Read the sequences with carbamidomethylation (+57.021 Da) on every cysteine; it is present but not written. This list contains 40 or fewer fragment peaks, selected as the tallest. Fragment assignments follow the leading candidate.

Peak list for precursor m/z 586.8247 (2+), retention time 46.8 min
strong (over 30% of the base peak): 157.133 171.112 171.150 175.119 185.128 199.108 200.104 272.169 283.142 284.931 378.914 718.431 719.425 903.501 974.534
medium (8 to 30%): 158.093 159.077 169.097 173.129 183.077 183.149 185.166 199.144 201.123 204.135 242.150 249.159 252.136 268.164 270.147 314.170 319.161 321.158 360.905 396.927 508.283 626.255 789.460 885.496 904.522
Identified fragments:
175.119	y(1) +R
508.283	y(4) +GLY
718.431	y(6) +PI
789.460	y(7) +A
903.501	y(8) +N
974.534	y(9) +A
199.108	b(2) +TP
270.147	b(3) +A
158.093	y(1)-NH3
321.158	y(2)-NH3
252.136	b(3)-H2O
171.112	a(2)
242.150	a(3)
268.164	int PIG
283.142	int PAN
Top hit: TPANAPIGLYR
Confidence: 99%
Not ruled out: none close
Precursor mass error: -0.1 ppm; Share of listed intensity explained: 39%; Bond coverage: 6 of 10; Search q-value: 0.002; Protein match: Protein-glutamine gamma-glutamyltransferase 2 (TGM2, P21980); Taxon: Homo sapiens; Stretches of unproven order: T1-P2, P6-I7, G8-Y10

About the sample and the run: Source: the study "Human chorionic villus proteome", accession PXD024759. The sample was sourced from Homo sapiens. Sample details: material: chorionic villus. Proteins were subjected to digestion with trypsin. Mass spectrometer used: Q Exactive.